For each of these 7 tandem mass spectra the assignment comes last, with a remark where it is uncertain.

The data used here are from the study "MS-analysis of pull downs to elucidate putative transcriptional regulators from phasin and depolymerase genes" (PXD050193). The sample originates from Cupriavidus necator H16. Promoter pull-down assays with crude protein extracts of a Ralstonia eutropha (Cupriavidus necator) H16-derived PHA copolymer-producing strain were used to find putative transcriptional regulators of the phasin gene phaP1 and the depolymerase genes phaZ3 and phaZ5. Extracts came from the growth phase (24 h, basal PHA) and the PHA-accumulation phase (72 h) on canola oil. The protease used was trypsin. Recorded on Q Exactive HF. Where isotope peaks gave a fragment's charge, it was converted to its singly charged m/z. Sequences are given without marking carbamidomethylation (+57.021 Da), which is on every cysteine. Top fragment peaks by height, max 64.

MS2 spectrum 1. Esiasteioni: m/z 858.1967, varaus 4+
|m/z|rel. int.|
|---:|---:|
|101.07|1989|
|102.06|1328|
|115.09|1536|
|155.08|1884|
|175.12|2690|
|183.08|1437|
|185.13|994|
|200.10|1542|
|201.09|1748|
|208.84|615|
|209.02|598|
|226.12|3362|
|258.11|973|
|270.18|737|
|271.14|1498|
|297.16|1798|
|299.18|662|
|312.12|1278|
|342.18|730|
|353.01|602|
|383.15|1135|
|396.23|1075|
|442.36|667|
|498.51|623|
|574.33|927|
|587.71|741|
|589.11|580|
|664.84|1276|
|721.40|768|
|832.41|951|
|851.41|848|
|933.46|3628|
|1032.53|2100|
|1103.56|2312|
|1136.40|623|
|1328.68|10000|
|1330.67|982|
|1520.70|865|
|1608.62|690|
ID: EAEAGEAPRPEAVAAAQALGVLPQAVTEETQAVR (confidence 90%)
Matched intensity: 80%
Backbone bonds with an ion: 9 of 33
Source protein: Ribonuclease E (cafA2, Q0K8K8)
Assigned peaks:
* 1328.68 = y12
* 933.46 = y8
* 226.12 = internal-PQ
* 175.12 = y1
* 1103.56 = y10
* 1032.53 = y9
* 101.07 = immonium Q
* 297.16 = internal-PQA
* 201.09 = b2
* 200.10 = internal-AQ
* 271.14 = internal-AAQ
* 183.08 = b2-H2O
* 102.06 = a1
* 312.12 = b3-H2O
* 664.84 = y12++
* 383.15 = b4-H2O
* 396.23 = internal-PQAV
* 185.13 = internal-AL
* 258.11 = internal-EAG
* 832.41 = y7
* 574.33 = y5
* 851.41 = b18-H2O++
* 721.40 = y13++
* 270.18 = internal-LGV
* 342.18 = internal-AAAQ

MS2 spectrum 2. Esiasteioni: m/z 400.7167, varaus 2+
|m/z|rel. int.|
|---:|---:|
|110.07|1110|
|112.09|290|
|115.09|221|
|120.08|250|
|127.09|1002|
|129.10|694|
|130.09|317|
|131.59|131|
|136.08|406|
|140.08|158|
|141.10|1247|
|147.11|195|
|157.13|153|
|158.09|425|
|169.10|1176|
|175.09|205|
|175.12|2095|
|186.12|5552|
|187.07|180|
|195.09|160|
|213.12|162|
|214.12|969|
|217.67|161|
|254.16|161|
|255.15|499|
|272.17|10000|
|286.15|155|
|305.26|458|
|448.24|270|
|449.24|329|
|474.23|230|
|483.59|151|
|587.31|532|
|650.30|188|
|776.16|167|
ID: NVLSDPR (confidence 95%)
Matched intensity: 68%
Backbone bonds with an ion: 4 of 6
Source protein: Lytic transglycosylase domain-containing protein (H16_A0250, Q0KF19)
Assigned peaks:
* 272.17 = y2
* 186.12 = a2
* 175.12 = y1
* 214.12 = b2
* 587.31 = y5
* 255.15 = y2-NH3
* 158.09 = y1-NH3
* 112.09 = immonium R-NH3
* 474.23 = y4
* 254.16 = y2-H2O

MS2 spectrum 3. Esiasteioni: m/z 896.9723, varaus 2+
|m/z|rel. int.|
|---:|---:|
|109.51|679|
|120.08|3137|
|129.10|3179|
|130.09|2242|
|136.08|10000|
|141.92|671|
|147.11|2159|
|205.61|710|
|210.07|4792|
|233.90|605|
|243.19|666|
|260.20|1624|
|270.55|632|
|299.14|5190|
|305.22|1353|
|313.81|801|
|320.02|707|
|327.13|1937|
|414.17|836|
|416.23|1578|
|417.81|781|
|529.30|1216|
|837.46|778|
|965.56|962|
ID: YYSTAELKDLTTFLK (confidence 90%)
Matched intensity: 68%
Backbone bonds with an ion: 6 of 14
Source protein: DUF2059 domain-containing protein (H16_A0790, Q0KDI4)
Assigned peaks:
* 136.08 = immonium Y
* 299.14 = a2
* 129.10 = y1-H2O
* 120.08 = immonium F
* 130.09 = y1-NH3
* 147.11 = y1
* 327.13 = b2
* 260.20 = y2
* 965.56 = y8
* 414.17 = b3
* 837.46 = y7

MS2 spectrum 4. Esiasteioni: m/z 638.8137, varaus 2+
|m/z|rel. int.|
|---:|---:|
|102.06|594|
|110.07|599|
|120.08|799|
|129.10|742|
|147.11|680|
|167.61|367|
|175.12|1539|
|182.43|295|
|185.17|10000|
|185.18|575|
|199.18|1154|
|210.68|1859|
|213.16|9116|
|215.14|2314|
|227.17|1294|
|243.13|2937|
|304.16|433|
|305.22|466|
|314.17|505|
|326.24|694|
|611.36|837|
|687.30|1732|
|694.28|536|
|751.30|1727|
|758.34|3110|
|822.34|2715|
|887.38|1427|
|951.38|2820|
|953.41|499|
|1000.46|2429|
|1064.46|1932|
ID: VLLEAGNEM(ox)ER (confidence 99%)
Matched intensity: 86%
Backbone bonds with an ion: 7 of 10
Assigned peaks:
* 185.17 = a2
* 213.16 = b2
* 758.34 = y7-CH4SO
* 243.13 = internal-LE
* 951.38 = y8
* 822.34 = y7
* 1000.46 = y9-CH4SO
* 215.14 = internal-LE-CO
* 1064.46 = y9
* 687.30 = y6-CH4SO
* 751.30 = y6
* 175.12 = y1
* 887.38 = y8-CH4SO
* 227.17 = internal-LL
* 199.18 = internal-LL-CO
* 326.24 = b3
* 102.06 = immonium E
* 694.28 = y5
* 314.17 = internal-LEA
* 304.16 = y2

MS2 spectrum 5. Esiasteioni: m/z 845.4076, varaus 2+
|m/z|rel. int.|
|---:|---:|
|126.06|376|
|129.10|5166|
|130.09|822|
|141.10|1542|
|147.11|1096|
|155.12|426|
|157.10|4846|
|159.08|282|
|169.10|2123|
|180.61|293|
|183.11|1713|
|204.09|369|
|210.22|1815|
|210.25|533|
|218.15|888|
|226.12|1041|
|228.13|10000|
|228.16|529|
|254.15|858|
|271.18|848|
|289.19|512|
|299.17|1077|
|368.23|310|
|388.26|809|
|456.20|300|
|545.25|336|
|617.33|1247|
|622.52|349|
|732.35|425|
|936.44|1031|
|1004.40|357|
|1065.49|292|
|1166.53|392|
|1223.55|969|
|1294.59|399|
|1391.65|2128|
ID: GVAAPAGTEGFDGGDVAAK (confidence 99%)
Matched intensity: 82%
Backbone bonds with an ion: 14 of 18
Source protein: NADH-quinone oxidoreductase (nuoG, Q0KCS4)
Assigned peaks:
* 228.13 = b3
* 129.10 = a2
* 157.10 = b2
* 1391.65 = y15
* 169.10 = internal-AP
* 141.10 = internal-AP-CO
* 617.33 = y7
* 147.11 = y1
* 299.17 = b4
* 226.12 = internal-PAG
* 936.44 = y10
* 1223.55 = y13
* 218.15 = y2
* 271.18 = y3-H2O
* 130.09 = y1-NH3
* 388.26 = y4
* 289.19 = y3
* 732.35 = y8
* 1294.59 = y14
* 1166.53 = y12
* 1065.49 = y11
* 159.08 = internal-GT

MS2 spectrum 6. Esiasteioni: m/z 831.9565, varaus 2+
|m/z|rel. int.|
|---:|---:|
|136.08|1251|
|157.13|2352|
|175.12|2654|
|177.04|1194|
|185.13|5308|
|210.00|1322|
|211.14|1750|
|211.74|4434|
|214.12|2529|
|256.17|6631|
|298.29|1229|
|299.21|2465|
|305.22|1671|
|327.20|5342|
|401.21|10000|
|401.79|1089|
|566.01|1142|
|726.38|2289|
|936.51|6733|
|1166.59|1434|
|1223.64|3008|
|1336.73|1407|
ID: LAAALGTEPLPLDPER (confidence 99%)
Matched intensity: 66%
Backbone bonds with an ion: 7 of 15
Source protein: Electron transport complex subunit RsxB (rnfB, Q0KCI2)
Assigned peaks:
* 401.21 = y3
* 256.17 = b3
* 327.20 = b4
* 185.13 = b2
* 1223.64 = y11
* 175.12 = y1
* 214.12 = internal-AAA
* 299.21 = a4
* 157.13 = a2
* 726.38 = y6
* 211.14 = internal-PL

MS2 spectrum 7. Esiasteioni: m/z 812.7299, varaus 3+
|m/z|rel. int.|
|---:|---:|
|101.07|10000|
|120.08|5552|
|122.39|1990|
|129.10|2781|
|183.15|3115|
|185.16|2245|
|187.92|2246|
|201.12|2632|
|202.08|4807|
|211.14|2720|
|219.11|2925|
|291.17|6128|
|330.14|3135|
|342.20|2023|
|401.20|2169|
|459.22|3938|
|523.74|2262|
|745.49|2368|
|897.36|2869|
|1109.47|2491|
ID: SNQPISEPFVDILVDM(ox)SWASGK (confidence 60%)
Assigned peaks:
* 101.07 = immonium Q
* 291.17 = y3
* 120.08 = immonium F
* 202.08 = b2
* 459.22 = internal-PFVD
* 330.14 = b3
* 897.36 = y8
* 129.10 = y1-H2O
* 342.20 = internal-DIL